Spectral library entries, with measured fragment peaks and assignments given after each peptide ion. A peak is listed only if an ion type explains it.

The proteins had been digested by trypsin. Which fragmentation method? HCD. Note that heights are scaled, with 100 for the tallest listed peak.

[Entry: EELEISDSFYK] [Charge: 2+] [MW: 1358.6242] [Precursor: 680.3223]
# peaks
147.113: 27 <y1>
201.123: 31 <internal IS>
215.139: 29 <internal EL-CO>
225.124: 6 <internal EL-H2O>
231.098: 49 <a2>
241.082: 34 <b2-H2O>
243.134: 60 <internal EL>
259.093: 70 <b2>
310.177: 34 <y2>
354.167: 42 <b3-H2O>
372.178: 14 <b3>
457.250: 13 <y3>
483.212: 13 <b4-H2O>
544.278: 34 <y4>
659.300: 17 <y5>
746.337: 100 <y6>
859.421: 85 <y7>
970.448: 19 <y8-H2O>
988.463: 52 <y8>
1101.547: 31 <y9>
Match probability: 0.99